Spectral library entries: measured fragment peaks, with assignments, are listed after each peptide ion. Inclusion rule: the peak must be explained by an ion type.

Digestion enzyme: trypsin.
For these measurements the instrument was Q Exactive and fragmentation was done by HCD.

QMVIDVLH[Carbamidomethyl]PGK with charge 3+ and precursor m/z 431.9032
101.071 32 a1
104.053 20 imm M
110.072 100 imm H
129.103 55 y1-18
130.086 41 y1-17
147.113 59 y1
187.108 56 y2-17
204.135 32 y2
242.095 31 b2-18
301.188 58 y3
341.165 25 b3-18
354.214 19 y6^2+
411.728 36 y7^2+
425.902 30 parent-18^3+
468.270 26 y8^2+
477.256 21 y4-18
488.260 20 b8-18^2+
495.268 39 y4
522.265 30 internal DVLH[Carbamidomethyl]
569.274 50 b5-18
608.355 52 y5
668.345 24 b6-18
707.423 22 y6
822.450 84 y7
ID confidence: 0.90

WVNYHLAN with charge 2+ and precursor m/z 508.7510
110.072 35 imm H
133.061 33 y1
136.076 15 imm Y
159.092 100 imm W
187.071 9 y2-17
204.098 8 y2
258.161 74 a2
286.154 11 b2
342.150 18 b5-17^2+
398.694 10 b6-17^2+
414.214 9 internal YHL
415.172 31 internal NYH
434.210 6 b7-17^2+
437.215 4 y4-17
454.240 17 y4
514.244 14 internal VNYH
528.258 21 internal NYHL
617.307 4 y5
683.292 13 b5-17
700.322 4 b5
714.322 7 y6-17
731.347 22 y6
813.393 7 b6
830.414 14 y7
ID confidence: 0.99